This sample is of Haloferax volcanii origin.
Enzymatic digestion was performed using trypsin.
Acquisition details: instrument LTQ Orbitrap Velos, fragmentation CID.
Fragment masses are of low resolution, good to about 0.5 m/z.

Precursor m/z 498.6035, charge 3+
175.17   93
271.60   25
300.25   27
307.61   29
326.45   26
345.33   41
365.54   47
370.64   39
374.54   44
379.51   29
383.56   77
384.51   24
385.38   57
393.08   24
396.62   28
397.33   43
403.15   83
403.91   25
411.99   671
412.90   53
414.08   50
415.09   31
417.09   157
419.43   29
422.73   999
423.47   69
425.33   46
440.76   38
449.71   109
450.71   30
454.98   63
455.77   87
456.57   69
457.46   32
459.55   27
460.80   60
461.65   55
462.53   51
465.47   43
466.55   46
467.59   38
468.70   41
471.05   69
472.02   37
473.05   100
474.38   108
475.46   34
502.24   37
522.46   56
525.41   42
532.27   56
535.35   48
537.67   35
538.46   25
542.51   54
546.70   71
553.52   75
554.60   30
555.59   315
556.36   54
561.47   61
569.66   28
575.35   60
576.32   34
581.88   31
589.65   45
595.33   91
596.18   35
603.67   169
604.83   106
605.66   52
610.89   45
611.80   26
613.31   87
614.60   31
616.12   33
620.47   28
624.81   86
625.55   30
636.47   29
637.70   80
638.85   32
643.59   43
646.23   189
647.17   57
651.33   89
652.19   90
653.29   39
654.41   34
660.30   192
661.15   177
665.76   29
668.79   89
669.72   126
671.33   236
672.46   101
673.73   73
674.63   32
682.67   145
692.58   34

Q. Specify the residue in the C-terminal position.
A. Arginine (R).

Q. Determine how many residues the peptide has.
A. Its length is 12 residues.

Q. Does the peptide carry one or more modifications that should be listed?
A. No, there is none to report.

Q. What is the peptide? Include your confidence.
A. IDRHENVREVAR
Estimated probability: 95%

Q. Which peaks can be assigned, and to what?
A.
175.17 y1
345.33 y3
422.73 y7^2+ or y10^3+
474.38 y4
475.46 y4 13C
555.59 y9^2+
613.31 y5-NH3
651.33 b5
660.30 b11^2+